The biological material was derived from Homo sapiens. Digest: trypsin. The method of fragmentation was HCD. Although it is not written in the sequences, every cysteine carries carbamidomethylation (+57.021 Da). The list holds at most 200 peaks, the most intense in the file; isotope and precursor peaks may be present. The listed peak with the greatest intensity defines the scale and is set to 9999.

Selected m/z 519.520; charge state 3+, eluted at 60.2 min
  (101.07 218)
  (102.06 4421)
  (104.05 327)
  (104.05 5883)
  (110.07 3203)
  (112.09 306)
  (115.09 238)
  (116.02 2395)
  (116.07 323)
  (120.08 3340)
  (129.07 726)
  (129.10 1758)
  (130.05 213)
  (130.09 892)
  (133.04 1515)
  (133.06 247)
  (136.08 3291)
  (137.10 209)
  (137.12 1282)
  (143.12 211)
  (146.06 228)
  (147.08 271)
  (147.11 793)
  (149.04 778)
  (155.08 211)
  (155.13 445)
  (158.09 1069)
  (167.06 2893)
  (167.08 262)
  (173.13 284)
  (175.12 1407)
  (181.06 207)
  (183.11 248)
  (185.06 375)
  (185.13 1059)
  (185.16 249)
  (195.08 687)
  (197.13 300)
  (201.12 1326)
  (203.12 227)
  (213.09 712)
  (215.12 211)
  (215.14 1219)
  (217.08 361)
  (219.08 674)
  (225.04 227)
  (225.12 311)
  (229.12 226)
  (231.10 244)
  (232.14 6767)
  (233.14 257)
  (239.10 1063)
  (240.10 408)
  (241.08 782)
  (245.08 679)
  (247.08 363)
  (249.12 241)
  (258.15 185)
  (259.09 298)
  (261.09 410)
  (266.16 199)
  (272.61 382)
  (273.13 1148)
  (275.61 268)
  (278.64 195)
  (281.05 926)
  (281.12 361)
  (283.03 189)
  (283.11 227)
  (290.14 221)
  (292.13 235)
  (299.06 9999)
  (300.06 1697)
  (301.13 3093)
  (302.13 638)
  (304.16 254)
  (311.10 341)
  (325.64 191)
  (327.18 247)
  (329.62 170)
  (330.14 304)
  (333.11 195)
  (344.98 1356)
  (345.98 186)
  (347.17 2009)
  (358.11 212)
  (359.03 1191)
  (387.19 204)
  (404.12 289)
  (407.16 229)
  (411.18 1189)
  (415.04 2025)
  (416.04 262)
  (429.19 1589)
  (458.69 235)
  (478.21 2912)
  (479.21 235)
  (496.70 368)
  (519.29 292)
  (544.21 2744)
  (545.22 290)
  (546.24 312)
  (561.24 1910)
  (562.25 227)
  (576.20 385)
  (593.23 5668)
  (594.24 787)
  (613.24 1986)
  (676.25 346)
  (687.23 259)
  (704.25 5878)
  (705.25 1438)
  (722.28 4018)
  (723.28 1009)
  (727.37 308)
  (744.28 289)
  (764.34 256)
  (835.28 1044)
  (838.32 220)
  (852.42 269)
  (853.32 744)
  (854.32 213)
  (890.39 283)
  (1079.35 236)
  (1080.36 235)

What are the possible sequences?
HYQDCMEDMDGR (99%)

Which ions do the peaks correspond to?
101.07 Imm-Q; 102.06 Imm-E; 104.05 Imm-M; 110.07 Imm-H; 112.09 Imm-R-NH3; 133.04 Imm-C(cam); 136.08 Imm-Y; 158.09 y1-NH3; 175.12 y1; 215.12 y2-NH3; 217.08 int. ED-CO; 219.08 int. DM-CO; 231.10 y4-NH3 2+; 232.14 y2; 233.14 y2 iso1; 245.08 int. ED; 247.08 int. DM; 261.09 int. ME; 272.61 b4 2+; 273.13 a2; 292.13 int. YQ; 301.13 b2; 302.13 b2 iso1; 330.14 y3-NH3; 347.17 y3; 404.12 int. QDC; 407.16 int. YQD; 411.18 b3-H2O; 429.19 b3; 478.21 y4; 479.21 y4 iso1; 544.21 b4; 593.23 y5; 594.24 y5 iso1; 676.25 a5; 687.23 b5-NH3; 704.25 b5; 705.25 b5 iso1; 722.28 y6; 723.28 y6 iso1; 835.28 b6; 853.32 y7; 854.32 y7 iso1; 1079.35 b8

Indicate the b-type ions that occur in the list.
b2, b3, b4, b5, b6 and b8.